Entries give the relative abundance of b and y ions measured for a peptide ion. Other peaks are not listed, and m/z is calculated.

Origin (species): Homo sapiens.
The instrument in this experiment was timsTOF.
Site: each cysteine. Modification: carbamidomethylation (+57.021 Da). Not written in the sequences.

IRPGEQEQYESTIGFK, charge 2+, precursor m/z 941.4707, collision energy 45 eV
294.181	689	y2
351.203	440	y3
464.287	949	y4
553.309	509	b5
565.334	539	y5
810.410	839	b7
938.469	829	b8
944.472	999	y8
1072.531	500	y9
1230.575	619	b10
1418.655	250	b12
1588.760	240	b14

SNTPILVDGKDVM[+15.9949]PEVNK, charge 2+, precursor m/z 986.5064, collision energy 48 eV
261.156	861	y2
513.267	662	b5
586.320	999	y5
626.351	475	b6
725.419	450	b7
733.355	712	y6
832.423	225	y7
840.446	412	b8
947.450	762	y8
1075.545	287	y9
1132.567	275	y10
1239.658	387	b12
1247.594	762	y11
1346.662	137	y12

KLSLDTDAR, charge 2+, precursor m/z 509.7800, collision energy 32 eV
329.218	61	b3
462.231	614	y4
577.258	317	y5
690.342	783	y6
773.404	364	b7
777.374	999	y7
890.458	277	y8

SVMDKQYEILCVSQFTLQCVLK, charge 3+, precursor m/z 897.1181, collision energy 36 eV
519.296	606	y4
547.763	999	b9++
604.305	917	b10++
647.354	639	y5
684.320	622	b11++
760.439	393	y6
861.486	475	y7
914.934	999	b15++
981.435	688	b8
1008.555	98	y8
1086.029	475	b18++
1094.519	213	b9
1136.613	352	y9
1207.603	745	b10
1223.645	377	y10
1322.714	475	y11